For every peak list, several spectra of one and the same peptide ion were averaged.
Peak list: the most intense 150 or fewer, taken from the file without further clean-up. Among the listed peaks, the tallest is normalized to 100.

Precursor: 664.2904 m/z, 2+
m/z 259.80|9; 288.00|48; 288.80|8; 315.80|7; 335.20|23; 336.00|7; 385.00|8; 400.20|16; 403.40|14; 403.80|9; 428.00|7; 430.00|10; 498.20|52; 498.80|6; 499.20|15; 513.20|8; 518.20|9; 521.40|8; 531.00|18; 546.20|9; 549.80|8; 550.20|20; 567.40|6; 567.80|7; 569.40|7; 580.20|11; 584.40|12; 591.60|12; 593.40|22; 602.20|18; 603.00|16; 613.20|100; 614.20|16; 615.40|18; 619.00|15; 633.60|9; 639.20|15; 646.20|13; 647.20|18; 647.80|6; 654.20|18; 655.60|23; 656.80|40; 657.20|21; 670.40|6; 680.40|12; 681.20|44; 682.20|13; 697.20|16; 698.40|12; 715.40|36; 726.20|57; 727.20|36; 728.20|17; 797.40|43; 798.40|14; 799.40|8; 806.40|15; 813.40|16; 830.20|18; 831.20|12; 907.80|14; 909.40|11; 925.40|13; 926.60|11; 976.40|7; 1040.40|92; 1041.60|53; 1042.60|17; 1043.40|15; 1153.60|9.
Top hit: TWDQALDYC[Carbamidomethyl]R - confident, 99%
PTMs: carbamidomethylation on C9
Molecular formula: C57H82N16O19S
Monoisotopic mass: 1326.5663 Da
Bonds covered: 8 of 9
Residues the ladder does not order: T1-W2
Marked peaks:
  288.00 b2
  335.20 y2
  385.00 b3-H2O
  498.20 y3
  513.20 b4-H2O
  531.00 b4
  602.20 b5
  613.20 y4
  614.20 y4+i
  697.20 b6-H2O
  715.40 b6
  726.20 y5
  797.40 y6
  798.40 y6+i
  830.20 b7
  831.20 b7+i
  925.40 y7
  976.40 b8-NH3
  1040.40 y8
  1041.60 y8+i
  1153.60 b9

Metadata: Organism(s): Danio rerio. The technique used to fragment the peptides was CID. The fragment scans are low resolution (about ±0.5 m/z).